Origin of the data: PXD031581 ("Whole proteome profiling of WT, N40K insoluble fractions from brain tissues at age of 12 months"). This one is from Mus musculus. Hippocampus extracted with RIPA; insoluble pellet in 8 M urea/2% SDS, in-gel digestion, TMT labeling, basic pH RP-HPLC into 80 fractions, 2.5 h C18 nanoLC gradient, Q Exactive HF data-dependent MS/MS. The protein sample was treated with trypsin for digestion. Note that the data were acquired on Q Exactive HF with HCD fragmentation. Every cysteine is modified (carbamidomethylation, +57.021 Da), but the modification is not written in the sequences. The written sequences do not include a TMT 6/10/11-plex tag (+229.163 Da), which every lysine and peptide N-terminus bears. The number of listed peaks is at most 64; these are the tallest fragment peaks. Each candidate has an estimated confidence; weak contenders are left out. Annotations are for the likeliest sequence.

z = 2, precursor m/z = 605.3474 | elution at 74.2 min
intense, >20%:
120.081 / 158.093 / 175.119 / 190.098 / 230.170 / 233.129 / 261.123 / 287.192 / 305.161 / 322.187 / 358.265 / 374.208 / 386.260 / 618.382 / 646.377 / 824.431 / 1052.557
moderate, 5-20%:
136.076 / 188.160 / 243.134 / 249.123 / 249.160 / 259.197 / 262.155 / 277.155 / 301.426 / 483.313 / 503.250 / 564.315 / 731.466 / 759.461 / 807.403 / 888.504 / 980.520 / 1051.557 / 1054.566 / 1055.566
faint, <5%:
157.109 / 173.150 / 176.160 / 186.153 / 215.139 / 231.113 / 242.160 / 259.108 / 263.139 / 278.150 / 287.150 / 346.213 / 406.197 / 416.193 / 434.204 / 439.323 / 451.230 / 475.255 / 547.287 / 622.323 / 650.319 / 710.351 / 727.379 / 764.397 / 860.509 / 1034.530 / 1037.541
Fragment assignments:
ion	m/z
y1	175.119
y2	322.187
y3	451.230
y4	564.315
y5	727.379
y6	824.431
b1	287.192
b2	386.260
b3	483.313
b4	646.377
b5	759.461
b6	888.504
y1-H2O	157.109
y1-NH3	158.093
y2-NH3	305.161
y3-NH3	434.204
y4-NH3	547.287
y5-NH3	710.351
y6-NH3	807.403
a1	259.197
a2	358.265
a4	618.382
a5	731.466
a6	860.509
internal LE-CO	215.139
internal PY-CO	233.129
internal LE	243.134
internal YL-CO	249.160
internal PY	261.123
internal YL	277.155
internal PYL	374.208
internal YLE	406.197
internal PYLE	503.250
internal PYLEF	650.319
imm. F	120.081
imm. Y	136.076
cleaved tag	230.170
Ranked matches: {"GVPYLEFR": 0.99}
PTMs: only the fixed ones
Monoisotopic mass: 1208.6756 Da
Precursor mass error: +3.8 ppm
Intensity explained: 83%
Bond coverage: 7 of 7
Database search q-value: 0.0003
Protein: SH3 and multiple ankyrin repeat domains protein 1 (Shank1, D3YZU1)
Protein positions: 148-155
Protein's organism: Mus musculus
Neutral mass: 1208.680 Da